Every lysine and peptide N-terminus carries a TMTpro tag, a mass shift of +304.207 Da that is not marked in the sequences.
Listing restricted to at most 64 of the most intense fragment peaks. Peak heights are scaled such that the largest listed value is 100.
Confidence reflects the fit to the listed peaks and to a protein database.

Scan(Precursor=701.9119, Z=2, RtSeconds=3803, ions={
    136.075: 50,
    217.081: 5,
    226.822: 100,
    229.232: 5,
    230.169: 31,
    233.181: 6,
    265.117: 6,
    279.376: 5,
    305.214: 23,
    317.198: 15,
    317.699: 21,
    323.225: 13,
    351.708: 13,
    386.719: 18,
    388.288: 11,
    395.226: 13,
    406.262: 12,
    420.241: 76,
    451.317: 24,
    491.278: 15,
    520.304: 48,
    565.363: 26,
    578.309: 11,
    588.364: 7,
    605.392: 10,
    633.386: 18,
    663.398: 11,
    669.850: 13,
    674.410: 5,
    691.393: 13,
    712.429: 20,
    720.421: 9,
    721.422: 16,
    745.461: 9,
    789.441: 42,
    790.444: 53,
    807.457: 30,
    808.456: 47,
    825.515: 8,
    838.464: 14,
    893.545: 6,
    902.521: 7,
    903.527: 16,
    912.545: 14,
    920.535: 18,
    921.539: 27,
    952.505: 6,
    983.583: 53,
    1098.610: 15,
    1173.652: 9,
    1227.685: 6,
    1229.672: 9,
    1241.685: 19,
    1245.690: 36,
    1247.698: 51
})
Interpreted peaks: 451.317 is y1, 565.363 is y2, 712.429 is y3, 825.515 is y4, 912.545 is y5, 983.583 is y6, 420.241 is b1, 491.278 is b2, 578.309 is b3, 691.393 is b4, 838.464 is b5, 952.505 is b6, 663.398 is a4, 305.214 is intact tag
First choice: N[+0.9840]ASLFNK
Match confidence: secure, 99%
PTMs: deamidation on N1
Chemical formula: C51[13C]14H105N11[15N]4O18
Precursor mass error: -1.5 ppm
Matched intensity: 27%
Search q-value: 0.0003
Measured neutral mass: 1401.809 Da

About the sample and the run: The proteins were cleaved with trypsin. The instrument was Orbitrap Fusion Lumos.